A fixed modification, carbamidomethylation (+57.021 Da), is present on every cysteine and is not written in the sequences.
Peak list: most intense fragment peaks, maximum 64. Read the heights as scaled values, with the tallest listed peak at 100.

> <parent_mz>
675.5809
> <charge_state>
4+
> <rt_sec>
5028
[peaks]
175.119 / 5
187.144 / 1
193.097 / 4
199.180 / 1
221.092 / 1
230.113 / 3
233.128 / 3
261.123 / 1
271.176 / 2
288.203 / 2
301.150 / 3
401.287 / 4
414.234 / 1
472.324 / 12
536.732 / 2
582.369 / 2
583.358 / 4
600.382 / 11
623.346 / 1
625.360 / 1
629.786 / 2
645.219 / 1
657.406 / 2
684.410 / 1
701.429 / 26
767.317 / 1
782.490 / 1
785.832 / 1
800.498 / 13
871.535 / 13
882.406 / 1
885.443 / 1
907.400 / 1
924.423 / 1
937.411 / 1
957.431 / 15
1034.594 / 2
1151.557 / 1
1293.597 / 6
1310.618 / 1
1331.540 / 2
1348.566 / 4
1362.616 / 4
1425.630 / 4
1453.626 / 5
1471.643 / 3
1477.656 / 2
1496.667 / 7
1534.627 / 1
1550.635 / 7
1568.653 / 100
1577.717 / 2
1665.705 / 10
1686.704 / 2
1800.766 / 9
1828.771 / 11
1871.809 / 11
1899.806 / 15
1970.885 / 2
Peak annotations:
175.119 y1 +R
288.203 y2 +I
401.287 y3 +L
472.324 y4 +A
600.382 y5 +Q
701.429 y6 +T
800.498 y7 +V
871.535 y8 +A
1034.594 y9 +Y
221.092 b2 +GY
924.423 b7
1293.597 b11
1453.626 b12 +C
1568.653 b13 +D
1665.705 b14 +P
1828.771 b15 +Y
1899.806 b16 +A
271.176 y2-NH3
583.358 y5-NH3
684.410 y6-NH3
782.490 y7-H2O
907.400 b7-NH3
1550.635 b13-H2O
193.097 a2
1425.630 a12
1800.766 a15
1871.809 a16
230.113 int TQ
233.128 int PY-CO
261.123 int PY
301.150 int TQA
414.234 int TQAL
Proposed peptide: GYFEDRRPSANCDPYAVTQALIR
Estimated probability: 99%
Modified residues: only the fixed ones; Formula: C117H179N35O37S; Calculated monoisotopic mass: 2698.2922 Da; Backbone bonds with an ion: 14 of 22; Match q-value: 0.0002; Neutral mass: 2698.294 Da; Stretches of unproven order: G1-Y2, F3-R7, P8-N11

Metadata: Sample details: organism: Carassius carassius. Proteolysis was carried out with trypsin. The peptides were measured on Q Exactive.